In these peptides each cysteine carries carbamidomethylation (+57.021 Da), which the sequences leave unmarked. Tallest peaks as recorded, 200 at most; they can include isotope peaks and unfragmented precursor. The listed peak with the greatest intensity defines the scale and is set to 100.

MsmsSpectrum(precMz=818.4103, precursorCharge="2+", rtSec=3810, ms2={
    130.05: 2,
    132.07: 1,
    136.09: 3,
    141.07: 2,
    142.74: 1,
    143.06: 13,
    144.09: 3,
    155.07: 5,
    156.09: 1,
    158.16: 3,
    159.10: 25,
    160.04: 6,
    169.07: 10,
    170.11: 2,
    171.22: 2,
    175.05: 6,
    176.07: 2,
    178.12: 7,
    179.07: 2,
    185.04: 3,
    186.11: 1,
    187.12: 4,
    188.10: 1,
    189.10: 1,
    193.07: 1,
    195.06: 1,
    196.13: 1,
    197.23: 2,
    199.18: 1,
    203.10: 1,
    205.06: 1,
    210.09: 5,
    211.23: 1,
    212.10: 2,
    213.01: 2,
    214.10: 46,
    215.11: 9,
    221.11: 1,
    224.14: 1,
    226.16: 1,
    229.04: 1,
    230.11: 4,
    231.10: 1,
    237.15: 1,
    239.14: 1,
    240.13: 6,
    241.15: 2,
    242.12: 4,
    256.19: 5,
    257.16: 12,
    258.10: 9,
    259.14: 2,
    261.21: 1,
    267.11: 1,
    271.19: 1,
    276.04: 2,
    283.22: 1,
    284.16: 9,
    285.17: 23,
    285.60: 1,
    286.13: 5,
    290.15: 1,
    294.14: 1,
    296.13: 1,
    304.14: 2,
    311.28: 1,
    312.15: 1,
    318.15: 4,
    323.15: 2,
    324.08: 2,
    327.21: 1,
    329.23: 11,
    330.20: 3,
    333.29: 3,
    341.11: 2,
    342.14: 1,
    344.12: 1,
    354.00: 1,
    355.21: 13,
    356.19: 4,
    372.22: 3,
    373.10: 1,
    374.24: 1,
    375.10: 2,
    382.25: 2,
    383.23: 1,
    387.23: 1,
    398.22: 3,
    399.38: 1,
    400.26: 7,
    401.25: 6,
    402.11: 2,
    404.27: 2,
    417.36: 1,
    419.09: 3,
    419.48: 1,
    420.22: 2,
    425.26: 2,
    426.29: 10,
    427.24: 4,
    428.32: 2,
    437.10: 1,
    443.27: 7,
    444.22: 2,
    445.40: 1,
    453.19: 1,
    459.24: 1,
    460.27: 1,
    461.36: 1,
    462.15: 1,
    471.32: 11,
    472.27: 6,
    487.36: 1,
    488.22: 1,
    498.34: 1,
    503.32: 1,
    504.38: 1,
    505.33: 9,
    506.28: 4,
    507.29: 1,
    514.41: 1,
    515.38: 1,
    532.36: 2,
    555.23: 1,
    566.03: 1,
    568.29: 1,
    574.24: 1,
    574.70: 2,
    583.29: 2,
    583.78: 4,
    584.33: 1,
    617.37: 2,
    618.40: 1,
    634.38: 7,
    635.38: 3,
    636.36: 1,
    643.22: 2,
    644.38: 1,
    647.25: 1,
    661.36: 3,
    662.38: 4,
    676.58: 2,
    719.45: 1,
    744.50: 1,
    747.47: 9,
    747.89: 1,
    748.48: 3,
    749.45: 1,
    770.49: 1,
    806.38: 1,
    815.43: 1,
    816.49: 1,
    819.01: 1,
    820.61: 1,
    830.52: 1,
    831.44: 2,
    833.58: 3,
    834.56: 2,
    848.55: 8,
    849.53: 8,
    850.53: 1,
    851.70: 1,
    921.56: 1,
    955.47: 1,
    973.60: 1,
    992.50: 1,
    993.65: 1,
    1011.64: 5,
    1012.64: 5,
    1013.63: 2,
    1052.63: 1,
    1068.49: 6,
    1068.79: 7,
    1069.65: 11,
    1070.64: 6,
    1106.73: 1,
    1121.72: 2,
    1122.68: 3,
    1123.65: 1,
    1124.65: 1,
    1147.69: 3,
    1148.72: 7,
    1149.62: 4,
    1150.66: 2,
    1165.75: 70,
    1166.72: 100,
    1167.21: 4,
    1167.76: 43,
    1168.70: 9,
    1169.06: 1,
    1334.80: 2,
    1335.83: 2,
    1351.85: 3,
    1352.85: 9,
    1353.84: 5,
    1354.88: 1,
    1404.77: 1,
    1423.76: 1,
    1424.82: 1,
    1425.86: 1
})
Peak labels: 136.09 -> immonium Y; 143.06 -> b2; 158.16 -> y1-NH3; 159.10 -> immonium W; 175.05 -> y1; 214.10 -> b3; 257.16 -> a4; 285.17 -> b4; 333.29 -> y3; 404.27 -> y4; 443.27 -> a5; 471.32 -> b5; 505.33 -> y5; 634.38 -> y6; 635.38 -> y6 M+1; 747.47 -> y7; 848.55 -> y8; 1011.64 -> y9; 1068.49 -> y10; 1147.69 -> y11-H2O; 1165.75 -> y11; 1351.85 -> y12
Peptide matches: {"AAAAWPGYTLETASAR": "99%"}
Elemental formula: C73H110N20O23
Monoisotopic mass: 1634.8053 Da
Intensity explained: 32%
Cleavages seen: 13 of 15
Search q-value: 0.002
Specificity: one end was not made by the enzyme
Order taken from the database: S14-A15

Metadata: Digestion was done with trypsin. Peptide fragmentation: HCD. MS2 resolution: low (0.5 m/z tolerance).